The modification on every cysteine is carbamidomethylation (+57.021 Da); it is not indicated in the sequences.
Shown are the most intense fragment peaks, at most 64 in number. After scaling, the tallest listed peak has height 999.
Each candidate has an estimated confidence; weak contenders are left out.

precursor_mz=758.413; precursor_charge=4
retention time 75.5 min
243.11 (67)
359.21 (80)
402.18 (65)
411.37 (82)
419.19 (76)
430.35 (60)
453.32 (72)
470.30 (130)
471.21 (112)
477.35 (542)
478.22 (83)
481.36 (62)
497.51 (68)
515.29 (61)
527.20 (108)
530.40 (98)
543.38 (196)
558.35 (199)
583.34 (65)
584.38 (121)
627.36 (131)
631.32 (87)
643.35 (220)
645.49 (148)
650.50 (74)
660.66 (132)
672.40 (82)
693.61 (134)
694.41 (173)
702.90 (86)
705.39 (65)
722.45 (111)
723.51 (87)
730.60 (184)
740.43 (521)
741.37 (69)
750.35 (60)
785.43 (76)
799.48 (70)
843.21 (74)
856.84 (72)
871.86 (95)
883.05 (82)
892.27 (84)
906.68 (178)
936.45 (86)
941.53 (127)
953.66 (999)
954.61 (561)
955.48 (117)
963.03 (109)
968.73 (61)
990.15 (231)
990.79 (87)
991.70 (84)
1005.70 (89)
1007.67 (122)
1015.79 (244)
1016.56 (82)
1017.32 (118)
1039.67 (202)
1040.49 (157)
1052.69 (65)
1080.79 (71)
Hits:
- AKEAGAMAYVVKPFDVSDVVPAIEIALAR | 0.90
PTMs: none; Calculated monoisotopic mass: 3029.6260 Da; Share of listed intensity explained: 43%; Protein match: Transcriptional regulatory protein PdtaR (H641_06613, U1GH08); Residues: 110-138; Species: Cutibacterium granulosum; Neutral mass: 3029.623 Da
Marked peaks: 359.21 y3, 430.35 y4, 543.38 y5, 672.40 y6, 785.43 y7, 953.66 y9, 477.35 y9^2+, 1052.69 y10, 906.68 y17^2+, 730.60 b8, 883.05 b17^2+, 990.15 b19^2+, 660.66 b19^3+, 1039.67 b20^2+, 693.61 b20^3+, 527.20 b15^3+ or y10^2+, 954.61 y9 iso1

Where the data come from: Sample organism: Cutibacterium granulosum DSM 20700. Digestion was done with trypsin. Fragment spectra were generated by CID and measured on Orbitrap Fusion Lumos. Fragments were measured at unit resolution, so match them within 0.5 m/z.